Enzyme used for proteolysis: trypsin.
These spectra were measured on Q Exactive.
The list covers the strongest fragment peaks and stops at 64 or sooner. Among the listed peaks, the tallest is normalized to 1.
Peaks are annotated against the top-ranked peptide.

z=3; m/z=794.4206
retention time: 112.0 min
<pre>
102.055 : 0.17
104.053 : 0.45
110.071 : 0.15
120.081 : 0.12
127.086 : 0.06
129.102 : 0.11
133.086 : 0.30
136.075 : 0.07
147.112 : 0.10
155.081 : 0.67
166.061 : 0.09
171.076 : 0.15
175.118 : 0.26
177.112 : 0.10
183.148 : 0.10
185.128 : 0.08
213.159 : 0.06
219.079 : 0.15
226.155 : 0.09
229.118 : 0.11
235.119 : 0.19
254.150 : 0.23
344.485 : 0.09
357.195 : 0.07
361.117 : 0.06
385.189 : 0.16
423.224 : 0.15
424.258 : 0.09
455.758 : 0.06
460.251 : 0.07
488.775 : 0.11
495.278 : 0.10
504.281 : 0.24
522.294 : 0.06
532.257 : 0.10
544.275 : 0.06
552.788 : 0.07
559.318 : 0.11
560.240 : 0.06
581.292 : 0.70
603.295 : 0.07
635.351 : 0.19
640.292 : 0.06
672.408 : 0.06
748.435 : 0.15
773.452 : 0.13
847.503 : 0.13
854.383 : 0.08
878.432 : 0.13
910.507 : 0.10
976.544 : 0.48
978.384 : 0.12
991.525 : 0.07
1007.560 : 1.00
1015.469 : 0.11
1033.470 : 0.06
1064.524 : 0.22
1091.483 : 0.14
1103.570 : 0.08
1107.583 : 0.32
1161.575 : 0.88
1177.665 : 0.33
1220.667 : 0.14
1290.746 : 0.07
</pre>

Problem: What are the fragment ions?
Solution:
immonium E: 102.055
immonium M: 104.053
immonium H: 110.071
immonium F: 120.081
a(2): 127.086
b(2): 155.081
y(1): 175.118
internal-IV: 213.159
a(3): 226.155
internal-PH: 235.119
b(3): 254.150
a(4): 357.195
b(4): 385.189
y(8) 2+: 455.758
y(4): 460.251
y(9)-H2O 2+: 495.278
y(9) 2+: 504.281
b(5): 532.257
y(5): 559.318
b(6): 603.295
y(6): 672.408
y(7): 773.452
y(8): 910.507
y(9): 1007.560
b(10): 1091.483
y(11): 1177.665
y(12): 1290.746

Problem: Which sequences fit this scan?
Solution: PGVMFADMELIGIPHTIVLGDR
Confidence: 99%